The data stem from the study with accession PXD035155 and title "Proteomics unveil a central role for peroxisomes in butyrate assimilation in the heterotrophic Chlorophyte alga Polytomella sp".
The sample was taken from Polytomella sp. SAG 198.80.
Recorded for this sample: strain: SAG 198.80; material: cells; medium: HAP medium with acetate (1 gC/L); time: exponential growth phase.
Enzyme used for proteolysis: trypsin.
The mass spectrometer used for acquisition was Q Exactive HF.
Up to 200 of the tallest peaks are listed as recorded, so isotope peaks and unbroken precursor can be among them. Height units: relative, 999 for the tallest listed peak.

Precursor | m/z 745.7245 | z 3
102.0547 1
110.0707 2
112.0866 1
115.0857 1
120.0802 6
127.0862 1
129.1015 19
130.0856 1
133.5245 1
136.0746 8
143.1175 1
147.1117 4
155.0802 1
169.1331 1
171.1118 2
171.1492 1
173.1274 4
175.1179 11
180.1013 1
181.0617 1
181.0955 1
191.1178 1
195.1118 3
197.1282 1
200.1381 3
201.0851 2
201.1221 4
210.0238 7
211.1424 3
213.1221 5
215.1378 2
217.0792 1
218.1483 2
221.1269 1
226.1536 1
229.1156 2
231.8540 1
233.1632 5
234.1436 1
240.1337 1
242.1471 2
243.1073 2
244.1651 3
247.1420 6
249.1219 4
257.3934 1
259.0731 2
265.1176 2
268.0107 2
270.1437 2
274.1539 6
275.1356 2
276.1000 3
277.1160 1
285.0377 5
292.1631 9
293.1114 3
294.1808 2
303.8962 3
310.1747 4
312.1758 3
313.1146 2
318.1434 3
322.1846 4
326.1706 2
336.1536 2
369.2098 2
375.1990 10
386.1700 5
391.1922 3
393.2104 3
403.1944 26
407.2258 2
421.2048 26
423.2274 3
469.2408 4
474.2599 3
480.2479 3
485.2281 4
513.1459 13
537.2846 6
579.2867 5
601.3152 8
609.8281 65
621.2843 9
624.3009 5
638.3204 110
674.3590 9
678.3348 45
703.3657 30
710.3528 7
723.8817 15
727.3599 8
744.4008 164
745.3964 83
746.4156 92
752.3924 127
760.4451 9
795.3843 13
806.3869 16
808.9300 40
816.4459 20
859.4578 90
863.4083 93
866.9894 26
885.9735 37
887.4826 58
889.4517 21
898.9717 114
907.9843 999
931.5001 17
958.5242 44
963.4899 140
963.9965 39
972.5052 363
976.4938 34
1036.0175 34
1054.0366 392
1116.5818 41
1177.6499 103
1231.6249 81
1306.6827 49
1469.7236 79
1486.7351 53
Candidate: KYEPTIGVEVRPLDFTTNR
Estimated confidence: 99%
Chemical formula: C100H159N27O31 | Monoisotopic mass: 2234.1695 Da | Mass error: -8.0 ppm | Share of listed intensity explained: 64% | Bond coverage: 12 of 18 | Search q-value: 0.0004
Fragment assignments: 102.0547 (imm. E) | 112.0866 (imm. R-NH3) | 120.0802 (imm. F) | 136.0746 (imm. Y) | 143.1175 (internal IG-CO) | 171.1118 (internal IG) | 175.1179 (y1) | 197.1282 (internal TI-H2O) | 201.1221 (internal VE-CO) | 211.1424 (internal PL) | 215.1378 (internal TI) | 221.1269 (internal FT-CO) | 229.1156 (internal VE) | 249.1219 (internal FT) | 265.1176 (internal YE-CO) | 274.1539 (b2-H2O) | 275.1356 (b2-NH3) | 292.1631 (b2) | 293.1114 (internal YE) | 326.1706 (internal PLD) | 369.2098 (internal PTIG) | 393.2104 (a3) | 403.1944 (b3-H2O) | 421.2048 (b3) | 601.3152 (y10-NH3++) | 609.8281 (y10++) | 638.3204 (y5) | 723.8817 (y12++) | 752.3924 (y13++) | 808.9300 (y14++) | 859.4578 (y15++) | 898.9717 (y16-H2O++) | 907.9843 (y16++) | 963.4899 (y8) | 972.5052 (y17++) | 1054.0366 (y18++) | 1116.5818 (b10)